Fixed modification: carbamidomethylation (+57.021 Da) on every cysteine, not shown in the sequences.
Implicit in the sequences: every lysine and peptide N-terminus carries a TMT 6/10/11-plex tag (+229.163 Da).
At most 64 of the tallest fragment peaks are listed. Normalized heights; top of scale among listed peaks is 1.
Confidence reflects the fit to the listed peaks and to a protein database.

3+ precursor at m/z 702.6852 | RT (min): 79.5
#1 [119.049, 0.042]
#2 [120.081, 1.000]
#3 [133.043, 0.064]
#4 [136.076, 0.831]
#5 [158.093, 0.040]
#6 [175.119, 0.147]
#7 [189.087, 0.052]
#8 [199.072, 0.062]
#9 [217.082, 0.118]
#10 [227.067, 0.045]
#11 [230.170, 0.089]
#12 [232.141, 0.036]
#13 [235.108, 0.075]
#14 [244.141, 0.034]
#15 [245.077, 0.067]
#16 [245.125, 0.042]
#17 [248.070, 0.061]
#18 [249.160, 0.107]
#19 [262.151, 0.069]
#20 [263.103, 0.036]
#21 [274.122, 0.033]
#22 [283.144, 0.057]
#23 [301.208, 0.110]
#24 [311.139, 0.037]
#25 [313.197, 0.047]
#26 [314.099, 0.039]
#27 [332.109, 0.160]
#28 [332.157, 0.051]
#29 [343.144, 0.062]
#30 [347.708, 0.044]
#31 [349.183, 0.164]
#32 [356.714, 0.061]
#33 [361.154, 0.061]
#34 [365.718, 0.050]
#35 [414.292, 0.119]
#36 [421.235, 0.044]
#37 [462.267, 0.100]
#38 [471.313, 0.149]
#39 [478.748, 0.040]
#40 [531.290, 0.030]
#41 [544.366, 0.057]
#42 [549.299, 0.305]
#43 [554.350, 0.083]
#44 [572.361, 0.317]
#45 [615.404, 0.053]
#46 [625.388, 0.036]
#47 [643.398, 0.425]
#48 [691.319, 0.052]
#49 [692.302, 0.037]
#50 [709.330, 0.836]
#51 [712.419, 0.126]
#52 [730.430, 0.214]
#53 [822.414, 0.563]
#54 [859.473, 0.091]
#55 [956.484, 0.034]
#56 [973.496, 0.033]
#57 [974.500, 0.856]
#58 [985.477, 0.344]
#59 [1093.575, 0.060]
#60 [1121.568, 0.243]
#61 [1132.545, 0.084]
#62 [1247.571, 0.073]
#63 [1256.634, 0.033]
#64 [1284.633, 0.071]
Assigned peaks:
F immonium 120.081
C(cam) immonium 133.043
Y immonium 136.076
y1-NH3+ 158.093
y1+ 175.119
SE-CO internal 189.087
SE-H2O internal 199.072
SE internal 217.082
ED-H2O internal 227.067
whole tag 230.170
DF-CO internal 235.108
y2-H2O+ 244.141
ED internal 245.077
y2-NH3+ 245.125
CS internal 248.070
y2+ 262.151
DF internal 263.103
IC internal 274.122
FY-CO internal 283.144
b1+ 301.208
FY internal 311.139
SED-H2O internal 314.099
SED internal 332.109
y3-NH3+ 332.157
ICS-H2O internal 343.144
y3+ 349.183
ICS internal 361.154
b2+ 414.292
y4+ 462.267
b3+ 471.313
y5-H2O+ 531.290
a4+ 544.366
y5+ 549.299
b4-H2O+ 554.350
b4+ 572.361
a5+ 615.404
b5-H2O+ 625.388
b5+ 643.398
y6-H2O+ 691.319
y6-NH3+ 692.302
y6+ 709.330
b6-H2O+ 712.419
b6+ 730.430
y7+ 822.414
b7+ 859.473
b8-H2O+ 956.484
b8+ 974.500
y8+ 985.477
a9+ 1093.575
b9+ 1121.568
y9+ 1132.545
y10+ 1247.571
a10+ 1256.634
b10+ 1284.633
Rank 1: ALGTASEDFYICSLSSR
Reliability: very strong
Formula: C88[13C]4H145N22[15N]O31S
Explained intensity: 95%
Backbone bonds with an ion: 16 of 16
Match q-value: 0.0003
Residues whose order the peaks leave open: none

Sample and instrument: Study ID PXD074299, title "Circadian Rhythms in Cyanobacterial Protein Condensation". Sample: Synechococcus elongatus PCC 7942 = FACHB-805. The sample: strain: PCC 7942; time: dawn; extract: insoluble pellet fraction. The protein sample was treated with trypsin for digestion. Spectra from Orbitrap Fusion Lumos, fragmentation method HCD.